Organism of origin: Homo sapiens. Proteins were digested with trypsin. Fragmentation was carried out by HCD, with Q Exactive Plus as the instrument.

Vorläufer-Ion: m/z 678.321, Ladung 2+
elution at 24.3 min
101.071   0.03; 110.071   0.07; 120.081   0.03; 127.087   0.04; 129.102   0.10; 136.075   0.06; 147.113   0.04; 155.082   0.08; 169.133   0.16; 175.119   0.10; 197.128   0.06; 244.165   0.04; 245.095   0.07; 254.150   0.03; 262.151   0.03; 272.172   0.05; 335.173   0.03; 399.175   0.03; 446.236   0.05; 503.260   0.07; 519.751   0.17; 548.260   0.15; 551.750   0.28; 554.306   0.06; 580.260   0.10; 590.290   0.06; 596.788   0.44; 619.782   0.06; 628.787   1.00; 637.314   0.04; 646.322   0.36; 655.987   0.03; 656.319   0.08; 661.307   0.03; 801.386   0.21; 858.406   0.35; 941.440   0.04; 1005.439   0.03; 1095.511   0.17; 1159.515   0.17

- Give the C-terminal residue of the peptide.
  Arginine, symbol R.

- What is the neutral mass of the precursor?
  Neutral mass = 2 × (m/z − 1.00728) = 1354.627 Da.

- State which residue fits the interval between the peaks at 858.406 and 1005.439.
  That is a gap of 147.033, so it matches methionine (M) with oxidation (residue mass 147.035).

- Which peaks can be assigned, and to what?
  175.12 y1
262.15 y2
446.24 y4
503.26 y5
590.29 y6
801.39 y8
858.41 y9
1005.44 y10
551.75 y11++
1159.52 y12
580.26 y12++
628.79 y13++
197.13 b2
254.15 b3
941.44 y10-CH4SO
519.75 y11-CH4SO++
1095.51 y12-CH4SO
548.26 y12-CH4SO++
596.79 y13-CH4SO++
619.78 y13-H2O++
169.13 a2
646.32 prec-CH4SO++
127.09 PG-CO internal
155.08 PG internal
245.10 PM[Oxidation] internal

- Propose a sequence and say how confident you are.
  1. VPGPM[Oxidation]GPNSGPSSR (confident, 99%)

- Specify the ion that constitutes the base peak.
  The peak at m/z 628.787 is the ion y13++, which here means the last 13 residues (PGPMGPNSGPSSR), charge 2+.

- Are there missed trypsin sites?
  None were missed.

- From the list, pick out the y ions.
  y1, y2, y4, y5, y6, y8, y9, y10, y11, y12 and y13.